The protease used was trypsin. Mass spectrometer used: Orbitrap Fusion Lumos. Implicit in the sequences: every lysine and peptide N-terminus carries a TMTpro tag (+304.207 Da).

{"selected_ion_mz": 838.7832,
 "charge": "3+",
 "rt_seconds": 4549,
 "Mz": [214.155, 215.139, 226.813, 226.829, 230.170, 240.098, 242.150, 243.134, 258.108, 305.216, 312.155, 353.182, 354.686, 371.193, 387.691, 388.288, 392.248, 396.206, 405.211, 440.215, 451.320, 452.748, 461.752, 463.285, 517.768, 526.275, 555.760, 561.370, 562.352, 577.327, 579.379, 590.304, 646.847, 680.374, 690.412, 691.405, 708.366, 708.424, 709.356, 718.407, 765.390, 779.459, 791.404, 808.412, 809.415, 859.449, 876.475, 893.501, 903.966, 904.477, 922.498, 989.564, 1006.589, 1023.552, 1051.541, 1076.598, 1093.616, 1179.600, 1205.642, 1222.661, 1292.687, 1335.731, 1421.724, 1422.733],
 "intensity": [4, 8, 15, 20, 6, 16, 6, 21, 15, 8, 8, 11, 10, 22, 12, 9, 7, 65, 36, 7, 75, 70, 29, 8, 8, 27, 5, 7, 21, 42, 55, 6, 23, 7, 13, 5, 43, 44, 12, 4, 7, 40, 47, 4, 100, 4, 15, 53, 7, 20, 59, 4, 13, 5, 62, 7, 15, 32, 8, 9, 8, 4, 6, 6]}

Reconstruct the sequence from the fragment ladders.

Precursor m/z = 838.7832, charge = 3+, neutral mass = 2513.328 Da.

y series, C-terminal residue first, counted from water plus a proton (19.018):
y1 451.320: +432.302 = K(+304.21)
y2 579.379: +128.059 = Q
y3 708.424: +129.045 = E
y4 779.459: +71.035 = A
y5 893.501: +114.042 = N
y6 1006.589: +113.088 = L/I
y7 1093.616: +87.027 = S
y8 1222.661: +129.045 = E
Last y ion to MH+: 1291.67 = a gap of unknown composition

b series (read from the N-terminus; start 1.007, a proton):
b1 392.248: +391.241 = S with the terminal +304.21
b2 463.285: +71.037 = A
b3 577.327: +114.042 = N
b4 708.366: +131.039 = M
b5 809.415: +101.049 = T
b6 922.498: +113.083 = L/I
b7 1051.541: +129.043 = E
b8 1179.600: +128.059 = Q
b9 1292.687: +113.087 = L/I
b10 1421.724: +129.037 = E

The peptide matched here is SANMTLEQLESLNAEQK; its mass is calculated as 2513.329 Da. Telling L from I takes more than these masses.

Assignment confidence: 0.99
Ion assignments:
m/z 214.16: internal QL-CO
m/z 215.14: internal TL
m/z 240.10: internal EQ-H2O
m/z 242.15: internal QL
m/z 243.13: internal LE
m/z 258.11: internal EQ
m/z 305.22: intact tag
m/z 353.18: internal LEQ-H2O
m/z 371.19: internal LEQ
m/z 392.25: b1
m/z 451.32: y1
m/z 463.29: b2
m/z 561.37: y2-H2O
m/z 562.35: y2-NH3
m/z 577.33: b3
m/z 579.38: y2
m/z 680.37: a4
m/z 690.41: y3-H2O
m/z 708.37: b4
m/z 708.42: y3
m/z 779.46: y4
m/z 791.40: b5-H2O
m/z 809.42: b5
m/z 876.48: y5-NH3
m/z 893.50: y5
m/z 922.50: b6
m/z 989.56: y6-NH3
m/z 1006.59: y6
m/z 1023.55: a7
m/z 1051.54: b7
m/z 1076.60: y7-NH3
m/z 1093.62: y7
m/z 1179.60: b8
m/z 1205.64: y8-NH3
m/z 1222.66: y8
m/z 1292.69: b9
m/z 1421.72: b10
m/z 1422.73: b10 13C